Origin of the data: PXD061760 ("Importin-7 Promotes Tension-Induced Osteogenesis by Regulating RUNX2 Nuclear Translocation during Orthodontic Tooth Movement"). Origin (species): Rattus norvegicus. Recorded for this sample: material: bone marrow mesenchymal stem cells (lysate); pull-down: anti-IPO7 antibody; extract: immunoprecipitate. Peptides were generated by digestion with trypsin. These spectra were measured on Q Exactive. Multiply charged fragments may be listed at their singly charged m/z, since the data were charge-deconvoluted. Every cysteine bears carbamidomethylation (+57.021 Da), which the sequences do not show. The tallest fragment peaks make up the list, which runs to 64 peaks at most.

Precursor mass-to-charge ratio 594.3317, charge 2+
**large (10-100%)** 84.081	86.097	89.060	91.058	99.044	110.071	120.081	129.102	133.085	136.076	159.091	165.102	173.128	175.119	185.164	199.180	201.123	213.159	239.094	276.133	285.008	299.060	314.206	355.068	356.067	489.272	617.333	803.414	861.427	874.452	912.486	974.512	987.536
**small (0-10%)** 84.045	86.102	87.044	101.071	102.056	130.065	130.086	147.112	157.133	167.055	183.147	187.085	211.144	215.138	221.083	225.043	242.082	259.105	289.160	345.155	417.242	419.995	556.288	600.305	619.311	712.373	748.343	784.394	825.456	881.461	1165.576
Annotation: 175.12: y1, 289.16: y2, 489.27: y4, 617.33: y5, 803.41: y6, 874.45: y7, 987.54: y8, 201.12: b2, 314.21: b3, 600.31: y5-17, 173.13: a2, 84.05: Imm-Q-17, 86.10: Imm-L/I, 101.07: Imm-Q, 159.09: Imm-W
Candidates:
* SLLAWQSLNR: almost certain
Modifications: none
Intensity explained: 38%
Neutral mass: 1186.649 Da
Residues whose order the peaks leave open: S1-L2, S7-L8